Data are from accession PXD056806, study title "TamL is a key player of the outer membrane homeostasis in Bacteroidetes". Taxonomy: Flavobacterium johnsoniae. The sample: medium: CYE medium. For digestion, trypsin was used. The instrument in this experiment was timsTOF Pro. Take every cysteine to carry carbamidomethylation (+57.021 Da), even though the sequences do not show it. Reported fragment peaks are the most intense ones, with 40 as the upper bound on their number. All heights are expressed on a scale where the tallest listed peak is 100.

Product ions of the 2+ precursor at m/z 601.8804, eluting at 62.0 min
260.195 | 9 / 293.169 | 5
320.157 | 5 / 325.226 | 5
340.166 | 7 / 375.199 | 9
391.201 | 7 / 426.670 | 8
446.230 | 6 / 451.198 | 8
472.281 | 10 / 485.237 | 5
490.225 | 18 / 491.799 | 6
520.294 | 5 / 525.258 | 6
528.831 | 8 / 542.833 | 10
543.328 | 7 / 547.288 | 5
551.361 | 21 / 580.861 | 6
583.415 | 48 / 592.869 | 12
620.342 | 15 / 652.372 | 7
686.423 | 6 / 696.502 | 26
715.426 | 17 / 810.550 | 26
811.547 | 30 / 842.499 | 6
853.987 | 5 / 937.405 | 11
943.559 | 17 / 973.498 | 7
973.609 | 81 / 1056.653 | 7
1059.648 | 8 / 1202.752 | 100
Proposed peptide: TKYNIPLILK [99%]
Modified residues: none
Chemical formula: C58H99N13O14
Intensity explained: 70%
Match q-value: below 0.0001
Protein: Glycoamylase-like domain-containing protein (SAMN05444388_10452, A0A1M5M569)
Taxon: Flavobacterium johnsoniae
Observed mass: 1201.746 Da
Order taken from the database: P6-I8
Labelled peaks: 1202.752 is prec, 973.609 is y8, 583.415 is y5, 810.550 is y7, 696.502 is y6, 551.361 is y9(2+), 490.225 is b4-NH3, 943.559 is b8, 620.342 is b5, 592.869 is prec-H2O(2+), 472.281 is b8(2+), 542.833 is y9-NH3(2+), 375.199 is b3-H2O, 260.195 is y2, 528.831 is b9(2+), 391.201 is internal YNI, 1056.653 is b9